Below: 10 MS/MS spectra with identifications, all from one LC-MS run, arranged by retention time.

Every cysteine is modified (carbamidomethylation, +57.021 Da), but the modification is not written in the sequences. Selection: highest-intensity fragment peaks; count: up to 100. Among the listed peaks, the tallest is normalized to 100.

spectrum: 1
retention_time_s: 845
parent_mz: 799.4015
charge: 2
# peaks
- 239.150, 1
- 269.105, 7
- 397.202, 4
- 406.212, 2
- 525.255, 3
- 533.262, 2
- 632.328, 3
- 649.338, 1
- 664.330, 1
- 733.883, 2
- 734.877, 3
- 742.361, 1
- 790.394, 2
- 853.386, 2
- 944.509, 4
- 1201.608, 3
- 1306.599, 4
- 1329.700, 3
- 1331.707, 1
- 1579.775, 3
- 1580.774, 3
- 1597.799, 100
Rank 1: MHKQEAQIVEEAGK
How sure: 99%
Elemental formula: C67H112N20O23S
Mass error: -2.8 ppm
Source protein: Protein translocase subunit SecA (secA, A0A1M5JL05)
Taxon: Flavobacterium johnsoniae
Interpreted peaks:
1597.799: precursor
269.105: b2
944.509: y9
397.202: b3
1306.599: b11-NH3
1201.608: y11
1329.700: y12
525.255: b4
632.328: y6
533.262: y5
853.386: b7
733.883: y13++
790.394: precursor-H2O++

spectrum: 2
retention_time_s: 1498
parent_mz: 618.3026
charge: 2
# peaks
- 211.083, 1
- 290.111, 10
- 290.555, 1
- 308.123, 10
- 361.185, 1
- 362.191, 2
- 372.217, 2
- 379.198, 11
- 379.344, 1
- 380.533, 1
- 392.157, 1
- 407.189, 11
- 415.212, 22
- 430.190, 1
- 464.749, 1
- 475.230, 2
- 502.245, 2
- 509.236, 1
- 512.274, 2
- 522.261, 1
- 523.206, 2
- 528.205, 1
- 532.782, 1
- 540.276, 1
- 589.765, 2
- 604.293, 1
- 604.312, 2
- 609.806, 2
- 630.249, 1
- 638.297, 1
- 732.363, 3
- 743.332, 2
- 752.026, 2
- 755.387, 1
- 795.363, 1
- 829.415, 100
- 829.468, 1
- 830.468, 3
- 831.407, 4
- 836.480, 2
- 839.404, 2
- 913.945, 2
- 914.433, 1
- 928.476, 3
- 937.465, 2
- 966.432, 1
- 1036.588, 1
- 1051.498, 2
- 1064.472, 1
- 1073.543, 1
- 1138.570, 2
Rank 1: GSYVPQNSIDR
How sure: 90%
Elemental formula: C52H82N16O19
Mass error: -2.9 ppm
Interpreted peaks:
829.415: y7
415.212: y7++
407.189: b4
379.198: a4
290.111: b3-H2O
308.123: b3
732.363: y6
928.476: y8
604.312: y5
464.749: y8++
430.190: int(NSID)
540.276: int(PQNSI)
1073.543: y9-H2O

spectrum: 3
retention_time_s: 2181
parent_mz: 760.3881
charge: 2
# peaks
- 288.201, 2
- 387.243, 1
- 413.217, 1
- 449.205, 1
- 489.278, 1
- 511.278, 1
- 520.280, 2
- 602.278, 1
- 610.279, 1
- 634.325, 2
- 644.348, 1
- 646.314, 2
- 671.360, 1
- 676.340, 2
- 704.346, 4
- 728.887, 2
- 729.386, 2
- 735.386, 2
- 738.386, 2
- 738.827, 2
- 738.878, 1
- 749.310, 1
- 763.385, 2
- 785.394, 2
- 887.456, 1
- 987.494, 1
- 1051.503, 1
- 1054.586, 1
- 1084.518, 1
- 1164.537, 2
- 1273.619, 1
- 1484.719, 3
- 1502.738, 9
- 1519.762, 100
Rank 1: NKLNDAEM(+15.99)VLSNR
How sure: 90%
Elemental formula: C61H106N20O23S
Mass error: +10.3 ppm
Source protein: DUF4266 domain-containing protein (SAMN05444388_1259, A0A1M5W903)
Taxon: Flavobacterium johnsoniae
Interpreted peaks:
1519.762: precursor
735.386: y6
785.394: b7
1164.537: y10
489.278: y4

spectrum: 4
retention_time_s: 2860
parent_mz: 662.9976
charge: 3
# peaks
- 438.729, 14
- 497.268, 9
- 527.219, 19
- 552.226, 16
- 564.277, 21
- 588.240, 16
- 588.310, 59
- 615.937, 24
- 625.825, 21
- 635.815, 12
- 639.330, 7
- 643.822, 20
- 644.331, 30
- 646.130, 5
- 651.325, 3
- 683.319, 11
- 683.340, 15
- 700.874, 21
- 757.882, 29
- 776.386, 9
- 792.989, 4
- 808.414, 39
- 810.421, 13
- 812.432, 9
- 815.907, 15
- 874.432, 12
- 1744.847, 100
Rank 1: EIETDLGKPMPSTGNLER
How sure: 90%
Elemental formula: C83H139N23O31S
Mass error: -0.9 ppm
Source protein: Uracil-DNA glycosylase (ung, A5FFT1)
Taxon: Flavobacterium johnsoniae
Interpreted peaks:
1744.847: y16
588.310: y5
808.414: y15++
757.882: y14++
643.822: y12++
588.240: b5
683.319: b6-H2O
776.386: y7

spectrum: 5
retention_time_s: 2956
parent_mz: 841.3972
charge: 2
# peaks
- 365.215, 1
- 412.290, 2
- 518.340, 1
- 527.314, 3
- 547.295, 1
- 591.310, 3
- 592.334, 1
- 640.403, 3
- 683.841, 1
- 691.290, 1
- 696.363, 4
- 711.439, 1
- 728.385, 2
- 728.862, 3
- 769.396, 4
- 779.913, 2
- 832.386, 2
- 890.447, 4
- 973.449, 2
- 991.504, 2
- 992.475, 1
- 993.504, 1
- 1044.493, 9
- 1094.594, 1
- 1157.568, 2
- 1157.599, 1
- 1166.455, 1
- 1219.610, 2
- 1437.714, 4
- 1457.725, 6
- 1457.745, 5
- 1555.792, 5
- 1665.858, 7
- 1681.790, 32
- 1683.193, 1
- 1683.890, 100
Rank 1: EDAFDITDEEKIEK
How sure: 90%
Elemental formula: C72H112N16O30
Mass error: +4.1 ppm
Source protein: GTP cyclohydrolase 1 (folE, A5FHM7)
Taxon: Flavobacterium johnsoniae
Interpreted peaks:
1681.790: precursor
890.447: y7
1437.714: y12
832.386: precursor-H2O++
991.504: y8
1219.610: y10
691.290: b6
683.841: y11++

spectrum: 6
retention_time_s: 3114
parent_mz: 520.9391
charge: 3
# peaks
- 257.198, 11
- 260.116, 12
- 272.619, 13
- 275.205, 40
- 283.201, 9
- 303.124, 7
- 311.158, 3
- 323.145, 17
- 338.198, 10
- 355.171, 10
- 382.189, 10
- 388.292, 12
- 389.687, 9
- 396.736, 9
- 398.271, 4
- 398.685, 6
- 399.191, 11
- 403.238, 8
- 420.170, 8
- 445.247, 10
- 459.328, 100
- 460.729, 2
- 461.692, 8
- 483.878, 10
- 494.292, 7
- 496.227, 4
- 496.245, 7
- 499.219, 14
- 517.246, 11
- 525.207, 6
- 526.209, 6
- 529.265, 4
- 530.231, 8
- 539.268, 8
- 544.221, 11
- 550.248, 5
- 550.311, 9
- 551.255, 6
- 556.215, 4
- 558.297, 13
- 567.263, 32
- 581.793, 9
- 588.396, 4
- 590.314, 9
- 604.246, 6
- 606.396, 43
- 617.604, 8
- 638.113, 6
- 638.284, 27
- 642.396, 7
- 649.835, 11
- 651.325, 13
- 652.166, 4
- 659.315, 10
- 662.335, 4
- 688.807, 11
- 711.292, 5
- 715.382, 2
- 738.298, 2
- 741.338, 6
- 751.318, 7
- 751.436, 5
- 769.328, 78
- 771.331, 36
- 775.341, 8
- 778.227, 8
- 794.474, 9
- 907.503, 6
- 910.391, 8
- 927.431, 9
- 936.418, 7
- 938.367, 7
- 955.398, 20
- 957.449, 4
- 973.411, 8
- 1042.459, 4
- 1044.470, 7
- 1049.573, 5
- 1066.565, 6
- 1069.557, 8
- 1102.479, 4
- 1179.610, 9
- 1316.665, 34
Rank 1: MLHNASDWFAIKK
How sure: 99%
Elemental formula: C72H109N19O18S
Mass error: +2.3 ppm
Source protein: Multicopper oxidase, type 3 (Fjoh_3078, A5FFC4)
Taxon: Flavobacterium johnsoniae
Interpreted peaks:
459.328: y4
769.328: b7
606.396: y5
275.205: y2
1316.665: y11
567.263: b5
955.398: b8
323.145: int(HNA)
388.292: y3
257.198: y2-H2O
649.835: y11-H2O++
382.189: b3
445.247: y7-H2O++
396.736: y6++
581.793: y10-NH3++
1179.610: y10
590.314: y10++
938.367: b8-NH3
751.318: b7-H2O
907.503: y7
550.248: b5-NH3
496.227: b4
1102.479: b9
715.382: y12++

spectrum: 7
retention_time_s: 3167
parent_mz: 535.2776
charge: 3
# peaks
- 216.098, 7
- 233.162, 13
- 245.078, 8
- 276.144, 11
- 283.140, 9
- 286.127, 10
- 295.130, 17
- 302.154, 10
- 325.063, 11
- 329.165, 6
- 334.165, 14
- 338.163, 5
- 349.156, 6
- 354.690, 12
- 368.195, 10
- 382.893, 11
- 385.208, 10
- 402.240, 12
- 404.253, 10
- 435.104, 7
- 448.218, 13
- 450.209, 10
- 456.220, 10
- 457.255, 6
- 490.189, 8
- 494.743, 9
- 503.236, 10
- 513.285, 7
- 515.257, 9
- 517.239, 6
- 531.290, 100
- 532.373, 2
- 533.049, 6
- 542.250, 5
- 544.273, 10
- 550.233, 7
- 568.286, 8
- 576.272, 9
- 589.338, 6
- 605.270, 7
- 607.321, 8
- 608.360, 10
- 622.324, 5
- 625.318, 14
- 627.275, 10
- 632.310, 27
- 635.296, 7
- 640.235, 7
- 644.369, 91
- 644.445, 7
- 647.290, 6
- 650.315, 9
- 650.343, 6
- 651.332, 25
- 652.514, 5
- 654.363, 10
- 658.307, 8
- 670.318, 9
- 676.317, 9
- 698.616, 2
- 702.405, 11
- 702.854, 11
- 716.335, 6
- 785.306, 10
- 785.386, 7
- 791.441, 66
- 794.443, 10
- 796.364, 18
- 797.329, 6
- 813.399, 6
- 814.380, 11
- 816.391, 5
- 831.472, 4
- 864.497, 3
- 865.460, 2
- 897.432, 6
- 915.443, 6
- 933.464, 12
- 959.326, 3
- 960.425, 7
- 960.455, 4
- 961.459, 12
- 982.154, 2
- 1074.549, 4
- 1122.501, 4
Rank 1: VTHPNTYFIENIR
How sure: 90%
Elemental formula: C73H110N20O21
Mass error: -2.8 ppm
Source protein: Uncharacterized protein (SAMN05444388_10270, A0A1M5IF02)
Taxon: Flavobacterium johnsoniae
Interpreted peaks:
531.290: y4
644.369: y5
791.441: y6
632.310: b6-H2O
796.364: b7-NH3
625.318: y10-NH3++
402.240: y3
450.209: int(THPN)
650.315: b6
513.285: y4-H2O
785.386: a7
813.399: b7
960.455: b8

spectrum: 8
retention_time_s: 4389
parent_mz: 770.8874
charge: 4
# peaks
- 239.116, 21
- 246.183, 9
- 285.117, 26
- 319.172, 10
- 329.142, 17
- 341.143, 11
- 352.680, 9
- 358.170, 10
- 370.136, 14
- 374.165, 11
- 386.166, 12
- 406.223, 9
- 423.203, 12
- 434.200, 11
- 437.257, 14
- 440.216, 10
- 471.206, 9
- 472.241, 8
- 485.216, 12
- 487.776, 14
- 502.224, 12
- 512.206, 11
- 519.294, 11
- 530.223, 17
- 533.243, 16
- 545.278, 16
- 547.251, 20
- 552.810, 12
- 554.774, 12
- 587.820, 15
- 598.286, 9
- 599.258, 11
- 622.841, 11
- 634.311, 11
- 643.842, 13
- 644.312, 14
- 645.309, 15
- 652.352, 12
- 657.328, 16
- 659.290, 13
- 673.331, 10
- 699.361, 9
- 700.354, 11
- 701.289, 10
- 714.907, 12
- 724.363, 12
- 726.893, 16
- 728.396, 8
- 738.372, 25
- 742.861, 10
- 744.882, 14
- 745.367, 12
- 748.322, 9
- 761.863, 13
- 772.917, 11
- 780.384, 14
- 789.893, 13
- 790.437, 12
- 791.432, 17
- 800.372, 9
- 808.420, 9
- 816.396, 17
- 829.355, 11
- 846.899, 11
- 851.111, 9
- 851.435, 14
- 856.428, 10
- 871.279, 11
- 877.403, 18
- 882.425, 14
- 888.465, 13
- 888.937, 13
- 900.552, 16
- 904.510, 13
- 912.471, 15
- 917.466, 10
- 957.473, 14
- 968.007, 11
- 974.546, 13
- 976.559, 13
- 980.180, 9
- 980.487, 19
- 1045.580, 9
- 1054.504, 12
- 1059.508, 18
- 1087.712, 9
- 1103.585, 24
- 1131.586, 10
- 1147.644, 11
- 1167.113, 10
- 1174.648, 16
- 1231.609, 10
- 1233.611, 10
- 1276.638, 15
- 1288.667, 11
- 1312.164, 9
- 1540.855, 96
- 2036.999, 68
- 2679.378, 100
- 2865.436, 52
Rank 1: SGADAGAFAAPKPEVDFFQAEAITGEVEKK
How sure: 90%
Elemental formula: C138H210N34O46
Mass error: +2.2 ppm
Source protein: Efflux transporter, RND family, MFP subunit (Fjoh_3228, A5FEW7)
Taxon: Flavobacterium johnsoniae
Interpreted peaks:
2679.378: y25
2036.999: y18
2865.436: y27
1103.585: y10
530.223: b7
816.396: b17++
1174.648: y11
587.820: y11++
487.776: y9++
659.290: b8-H2O
974.546: y9
790.437: y7
423.203: int(FFQ)
502.224: a7
512.206: b7-H2O
856.428: y15++
917.466: y26+++
1167.113: y21++
742.861: b16++
1131.586: y20++
851.111: y23+++
748.322: b9

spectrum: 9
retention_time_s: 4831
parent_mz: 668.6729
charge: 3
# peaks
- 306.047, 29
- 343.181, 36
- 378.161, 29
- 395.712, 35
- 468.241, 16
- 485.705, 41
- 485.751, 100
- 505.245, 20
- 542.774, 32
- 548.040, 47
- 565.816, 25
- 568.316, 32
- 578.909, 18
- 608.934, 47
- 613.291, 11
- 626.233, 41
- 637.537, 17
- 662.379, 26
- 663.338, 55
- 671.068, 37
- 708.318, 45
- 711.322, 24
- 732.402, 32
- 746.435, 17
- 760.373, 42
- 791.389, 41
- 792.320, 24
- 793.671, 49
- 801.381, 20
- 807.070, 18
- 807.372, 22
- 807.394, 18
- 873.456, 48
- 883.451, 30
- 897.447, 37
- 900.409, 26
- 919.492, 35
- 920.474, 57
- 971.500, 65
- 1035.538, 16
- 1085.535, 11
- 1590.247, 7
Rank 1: DSKTEFVINPIFFGFDK
How sure: 90%
Elemental formula: C96H138N20O27
Mass error: -3.6 ppm
Source protein: Peptidase family M23 (SAMN05444388_103100, A0A1M5KK64)
Taxon: Flavobacterium johnsoniae
Interpreted peaks:
485.751: y8++
920.474: b8
873.456: y7
708.318: b6
760.373: y6
542.774: y9++
807.394: b7
613.291: y5

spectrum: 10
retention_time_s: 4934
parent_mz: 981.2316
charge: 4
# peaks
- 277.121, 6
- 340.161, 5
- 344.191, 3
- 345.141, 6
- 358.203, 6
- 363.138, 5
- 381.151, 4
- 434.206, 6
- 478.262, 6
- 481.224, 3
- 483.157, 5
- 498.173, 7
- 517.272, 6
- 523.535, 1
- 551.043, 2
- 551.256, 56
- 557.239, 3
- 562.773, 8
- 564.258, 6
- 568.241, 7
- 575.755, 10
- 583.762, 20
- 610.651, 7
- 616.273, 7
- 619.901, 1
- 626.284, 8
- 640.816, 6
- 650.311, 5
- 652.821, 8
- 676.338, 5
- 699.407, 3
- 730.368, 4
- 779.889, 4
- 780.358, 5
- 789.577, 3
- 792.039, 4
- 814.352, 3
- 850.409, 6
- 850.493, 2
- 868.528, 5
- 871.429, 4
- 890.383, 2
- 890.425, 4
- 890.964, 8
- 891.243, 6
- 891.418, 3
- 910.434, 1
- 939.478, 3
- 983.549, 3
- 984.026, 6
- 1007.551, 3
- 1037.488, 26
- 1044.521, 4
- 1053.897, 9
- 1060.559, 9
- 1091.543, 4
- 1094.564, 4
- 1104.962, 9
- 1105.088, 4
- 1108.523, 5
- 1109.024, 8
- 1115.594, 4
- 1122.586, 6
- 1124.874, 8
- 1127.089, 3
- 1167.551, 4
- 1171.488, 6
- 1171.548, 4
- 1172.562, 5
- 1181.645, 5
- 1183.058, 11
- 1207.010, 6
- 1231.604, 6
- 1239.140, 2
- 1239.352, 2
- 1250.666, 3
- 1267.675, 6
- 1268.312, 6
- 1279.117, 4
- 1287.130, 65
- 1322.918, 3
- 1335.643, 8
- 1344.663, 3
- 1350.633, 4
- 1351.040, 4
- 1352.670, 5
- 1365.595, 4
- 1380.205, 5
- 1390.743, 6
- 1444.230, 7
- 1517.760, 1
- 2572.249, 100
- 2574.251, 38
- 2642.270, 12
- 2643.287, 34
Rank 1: HNEVAPNQFELAPIFEETNLAVDHNSLLMDVMQR
How sure: 90%
Elemental formula: C171H265N47O55S2
Mass error: +3.8 ppm
Interpreted peaks:
2572.249: y22
551.256: b5
2643.287: y23
1037.488: b9
583.762: b10++
1183.058: b21++
616.273: int(PNQFE)
345.141: int(ETN)
1172.562: y20-H2O++
340.161: int(PNQ)
363.138: b3-H2O
381.151: b3
890.425: b8
871.429: y15++
1350.633: b12
910.434: b16-NH3++

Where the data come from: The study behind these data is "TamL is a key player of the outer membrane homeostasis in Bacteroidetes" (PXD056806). Sample source (organism): Flavobacterium johnsoniae. Sample details: medium: CYE medium. Proteolysis: trypsin. For these measurements the instrument was timsTOF Pro.